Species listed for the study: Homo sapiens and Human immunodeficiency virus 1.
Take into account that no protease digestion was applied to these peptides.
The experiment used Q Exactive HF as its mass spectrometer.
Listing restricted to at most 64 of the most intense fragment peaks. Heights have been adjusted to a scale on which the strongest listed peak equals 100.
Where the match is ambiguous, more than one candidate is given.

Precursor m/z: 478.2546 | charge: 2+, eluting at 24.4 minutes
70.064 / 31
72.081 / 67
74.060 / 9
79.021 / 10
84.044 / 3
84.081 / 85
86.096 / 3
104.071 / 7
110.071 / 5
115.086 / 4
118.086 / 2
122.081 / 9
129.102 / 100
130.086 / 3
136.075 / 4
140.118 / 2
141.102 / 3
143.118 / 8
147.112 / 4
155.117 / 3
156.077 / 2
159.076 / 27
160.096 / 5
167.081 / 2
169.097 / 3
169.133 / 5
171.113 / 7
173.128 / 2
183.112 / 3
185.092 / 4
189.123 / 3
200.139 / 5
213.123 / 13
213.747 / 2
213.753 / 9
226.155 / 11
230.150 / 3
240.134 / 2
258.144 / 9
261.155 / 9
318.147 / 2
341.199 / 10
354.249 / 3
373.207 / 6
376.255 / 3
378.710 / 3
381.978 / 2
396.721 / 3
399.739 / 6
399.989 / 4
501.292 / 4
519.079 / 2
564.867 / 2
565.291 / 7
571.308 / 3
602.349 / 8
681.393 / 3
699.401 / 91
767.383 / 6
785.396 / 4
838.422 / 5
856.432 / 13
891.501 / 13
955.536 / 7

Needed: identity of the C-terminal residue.
It is valine (V).

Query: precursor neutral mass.
First m/z − 1.00728, then × 2: 954.495 Da.

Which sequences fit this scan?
{"VAM(+15.99)KHPSAV": 0.99}

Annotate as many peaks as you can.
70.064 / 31 P immonium
72.081 / 67 V immonium
74.060 / 9 none
79.021 / 10 none
84.044 / 3 none
84.081 / 85 K-NH3 immonium
86.096 / 3 none
104.071 / 7 none
110.071 / 5 H immonium
115.086 / 4 none
118.086 / 2 y1
122.081 / 9 none
129.102 / 100 none
130.086 / 3 none
136.075 / 4 none
140.118 / 2 none
141.102 / 3 none
143.118 / 8 a2
147.112 / 4 none
155.117 / 3 none
156.077 / 2 none
159.076 / 27 none
160.096 / 5 none
167.081 / 2 none
169.097 / 3 none
169.133 / 5 none
171.113 / 7 b2
173.128 / 2 none
183.112 / 3 none
185.092 / 4 none
189.123 / 3 y2
200.139 / 5 none
213.123 / 13 none
213.747 / 2 none
213.753 / 9 none
226.155 / 11 none
230.150 / 3 none
240.134 / 2 none
258.144 / 9 y3-H2O
261.155 / 9 none
318.147 / 2 b3
341.199 / 10 none
354.249 / 3 none
373.207 / 6 y4
376.255 / 3 none
378.710 / 3 none
381.978 / 2 none
396.721 / 3 none
399.739 / 6 none
399.989 / 4 none
501.292 / 4 none
519.079 / 2 none
564.867 / 2 none
565.291 / 7 b5-H2O
571.308 / 3 none
602.349 / 8 none
681.393 / 3 none
699.401 / 91 none
767.383 / 6 b7
785.396 / 4 y7
838.422 / 5 b8
856.432 / 13 y8
891.501 / 13 none
955.536 / 7 none